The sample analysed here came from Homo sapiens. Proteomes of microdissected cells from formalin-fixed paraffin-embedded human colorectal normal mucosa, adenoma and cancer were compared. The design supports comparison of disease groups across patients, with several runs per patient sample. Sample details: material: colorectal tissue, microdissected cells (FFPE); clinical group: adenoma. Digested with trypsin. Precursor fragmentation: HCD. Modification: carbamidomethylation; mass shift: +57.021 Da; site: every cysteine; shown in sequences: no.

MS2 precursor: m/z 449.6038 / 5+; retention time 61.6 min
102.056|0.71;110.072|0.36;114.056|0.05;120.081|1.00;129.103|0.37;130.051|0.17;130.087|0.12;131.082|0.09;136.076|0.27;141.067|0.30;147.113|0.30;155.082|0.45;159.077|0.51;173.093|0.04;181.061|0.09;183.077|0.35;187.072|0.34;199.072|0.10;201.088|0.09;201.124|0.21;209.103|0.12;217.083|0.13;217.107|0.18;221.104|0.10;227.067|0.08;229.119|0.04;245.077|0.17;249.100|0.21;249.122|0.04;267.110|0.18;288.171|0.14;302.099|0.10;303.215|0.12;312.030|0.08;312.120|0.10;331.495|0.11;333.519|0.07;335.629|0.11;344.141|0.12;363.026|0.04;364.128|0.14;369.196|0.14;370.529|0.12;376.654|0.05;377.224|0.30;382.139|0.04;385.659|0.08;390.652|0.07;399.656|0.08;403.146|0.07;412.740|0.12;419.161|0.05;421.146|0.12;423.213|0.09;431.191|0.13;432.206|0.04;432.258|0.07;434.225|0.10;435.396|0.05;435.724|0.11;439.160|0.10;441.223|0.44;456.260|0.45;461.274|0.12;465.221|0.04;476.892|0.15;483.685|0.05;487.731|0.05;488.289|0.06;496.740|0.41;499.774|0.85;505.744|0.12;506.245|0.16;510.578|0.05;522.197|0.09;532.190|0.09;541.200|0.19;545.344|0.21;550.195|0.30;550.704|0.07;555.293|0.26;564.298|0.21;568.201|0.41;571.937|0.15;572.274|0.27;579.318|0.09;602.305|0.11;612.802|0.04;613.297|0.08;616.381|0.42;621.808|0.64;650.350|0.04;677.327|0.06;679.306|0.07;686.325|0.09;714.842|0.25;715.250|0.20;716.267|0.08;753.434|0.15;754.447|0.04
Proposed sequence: EHDGEFTGEDESSAHALERK (high, 99%)
Mods: none; Theoretical neutral mass: 2242.9727 Da; Precursor error: +4.4 ppm; Explained intensity: 62%; Backbone bonds with an ion: 18 of 19; Source protein: Bromodomain adjacent to zinc finger domain protein 2B (BAZ2B, Q9UIF8); Order not fixed by the main ion series: E1-H2
Explained peaks: 120.081 is imm(F); 499.774 is y9++; 102.056 is a1; 621.808 is y11++; 159.077 is internal TG; 456.260 is y8++; 616.381 is y5; 568.201 is b5; 129.103 is y1-H2O; 110.072 is imm(H); 187.072 is internal GE; 377.224 is y6++; 147.113 is y1; 550.195 is b5-H2O; 141.067 is internal TG-H2O; 555.293 is y10-H2O++; 714.842 is y13++; 545.344 is y4; 249.100 is b2-H2O; 564.298 is y10++; 267.110 is b2; 245.077 is internal ED; 476.892 is y13+++; 753.434 is y6; 364.128 is b3-H2O; 217.083 is internal ES; 130.087 is y1-NH3; 421.146 is b4-H2O; 209.103 is internal AH; 412.740 is y7++; 303.215 is y2; 439.160 is b4; 199.072 is internal ES-H2O; 302.099 is internal DGE; 131.082 is internal TG-CO; 686.325 is y12++; 227.067 is internal ED-H2O; 613.297 is y11-NH3++; 399.656 is b7-H2O++; 432.258 is y3; 333.519 is y9+++; 403.146 is internal TGED; 677.327 is y12-H2O++; 510.578 is y14+++; 382.139 is b3; 612.802 is y11-H2O++; 249.122 is internal FT